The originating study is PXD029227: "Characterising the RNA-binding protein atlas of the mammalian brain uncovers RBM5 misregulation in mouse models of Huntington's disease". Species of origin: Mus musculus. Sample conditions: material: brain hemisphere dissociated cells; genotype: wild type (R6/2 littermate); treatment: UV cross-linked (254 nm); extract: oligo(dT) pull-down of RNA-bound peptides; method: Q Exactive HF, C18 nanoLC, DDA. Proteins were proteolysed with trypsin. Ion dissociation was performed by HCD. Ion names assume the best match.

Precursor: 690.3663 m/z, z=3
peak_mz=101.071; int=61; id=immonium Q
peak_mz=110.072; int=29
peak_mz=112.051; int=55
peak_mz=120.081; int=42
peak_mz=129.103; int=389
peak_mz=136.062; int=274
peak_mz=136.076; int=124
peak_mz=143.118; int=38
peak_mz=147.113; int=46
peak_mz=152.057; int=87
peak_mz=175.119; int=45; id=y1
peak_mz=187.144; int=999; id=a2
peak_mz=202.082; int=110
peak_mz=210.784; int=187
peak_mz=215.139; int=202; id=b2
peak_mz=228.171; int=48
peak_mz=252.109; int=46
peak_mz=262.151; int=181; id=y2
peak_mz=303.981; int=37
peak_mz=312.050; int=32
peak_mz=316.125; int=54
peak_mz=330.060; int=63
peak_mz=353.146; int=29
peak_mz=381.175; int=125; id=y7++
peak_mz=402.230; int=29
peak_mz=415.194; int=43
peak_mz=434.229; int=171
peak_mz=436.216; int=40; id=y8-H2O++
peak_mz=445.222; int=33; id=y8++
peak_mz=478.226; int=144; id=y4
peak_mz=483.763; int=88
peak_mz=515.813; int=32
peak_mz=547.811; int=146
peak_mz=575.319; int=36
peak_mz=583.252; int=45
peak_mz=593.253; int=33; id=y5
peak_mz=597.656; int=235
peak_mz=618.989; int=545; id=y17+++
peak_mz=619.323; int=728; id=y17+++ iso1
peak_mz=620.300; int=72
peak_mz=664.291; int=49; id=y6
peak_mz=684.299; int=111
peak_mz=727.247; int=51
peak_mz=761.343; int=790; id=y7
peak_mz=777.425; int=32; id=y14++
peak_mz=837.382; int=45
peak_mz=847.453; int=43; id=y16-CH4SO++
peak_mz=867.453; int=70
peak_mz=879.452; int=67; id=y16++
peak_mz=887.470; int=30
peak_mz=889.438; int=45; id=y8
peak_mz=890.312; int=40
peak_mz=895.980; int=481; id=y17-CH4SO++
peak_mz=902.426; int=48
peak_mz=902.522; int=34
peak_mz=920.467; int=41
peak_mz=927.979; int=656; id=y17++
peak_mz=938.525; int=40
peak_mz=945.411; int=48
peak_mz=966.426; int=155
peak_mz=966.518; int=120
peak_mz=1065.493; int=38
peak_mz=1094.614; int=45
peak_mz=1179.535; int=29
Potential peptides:
- TLPGM[Oxidation]ARPIQVKPADSESR	confident
Modifications: oxidation on M5 | Formula: C87H149N27O29S | Precursor mass error: +1.7 ppm | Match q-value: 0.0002 | Taxon: Mus musculus
Probably co-isolated: GGHMDDGGYSM[Oxidation]NFTM[Oxidation]SSSR/3 at m/z 690.27, with b3 252.109, y5 583.252, y6 684.299, b8 727.247, b9 890.312, y8 945.411